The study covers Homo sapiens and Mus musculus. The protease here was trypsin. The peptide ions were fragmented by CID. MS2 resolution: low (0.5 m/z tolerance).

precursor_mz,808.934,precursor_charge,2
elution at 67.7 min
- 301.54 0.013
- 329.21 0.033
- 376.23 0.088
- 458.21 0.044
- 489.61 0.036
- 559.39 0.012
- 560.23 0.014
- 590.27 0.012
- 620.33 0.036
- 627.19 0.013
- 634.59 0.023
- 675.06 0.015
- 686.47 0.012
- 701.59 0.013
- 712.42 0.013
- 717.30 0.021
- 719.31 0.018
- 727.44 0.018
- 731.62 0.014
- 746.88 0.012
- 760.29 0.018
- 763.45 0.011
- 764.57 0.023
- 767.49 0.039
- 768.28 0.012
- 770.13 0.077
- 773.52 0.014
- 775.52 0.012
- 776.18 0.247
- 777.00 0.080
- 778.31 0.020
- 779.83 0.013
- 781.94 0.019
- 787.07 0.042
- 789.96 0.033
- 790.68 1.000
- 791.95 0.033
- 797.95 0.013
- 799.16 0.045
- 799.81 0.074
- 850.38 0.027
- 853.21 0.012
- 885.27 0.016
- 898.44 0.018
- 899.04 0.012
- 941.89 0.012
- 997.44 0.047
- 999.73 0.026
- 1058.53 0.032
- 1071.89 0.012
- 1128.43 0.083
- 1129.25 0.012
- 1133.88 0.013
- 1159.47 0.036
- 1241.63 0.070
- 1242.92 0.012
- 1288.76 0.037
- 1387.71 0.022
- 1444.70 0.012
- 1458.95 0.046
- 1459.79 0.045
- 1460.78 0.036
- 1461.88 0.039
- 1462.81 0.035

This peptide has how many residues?
A total of 9 residues.

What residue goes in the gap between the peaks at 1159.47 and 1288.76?
Spacing 129.29 -> glutamate (E), residue mass 129.04.

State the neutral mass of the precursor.
Using (m/z − 1.00728) × 2, the mass is 1615.853 Da.

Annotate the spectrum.
376.23: y1 +K(tmt), 620.33: y3 +MI, 767.49: y4 +F, 1058.53: y6 +C(cam)M, 1159.47: y7 +T, 1288.76: y8 +E, 329.21: b1 +(tmt)-V, 458.21: b2 +E, 850.38: b5 +TC(cam)M, 997.44: b6 +F, 1128.43: b7 +M, 1241.63: b8 +I, 799.81: p-H2O^2+, 1129.25: b7 13C

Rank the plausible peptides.
(tmt)-VETC(cam)MFMIK(tmt)
Confidence: very high
Other possibilities: none close

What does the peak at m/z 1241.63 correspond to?
The ion at m/z 1241.63 is b8, corresponding to the first 8 residues (VETCMFMI), charge 1+.

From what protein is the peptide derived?
Probable E3 ubiquitin-protein ligase HECTD4 (HECTD4, Q9Y4D8, Homo sapiens), residues 3961 to 3969; it is shared, with other genes numbering 1.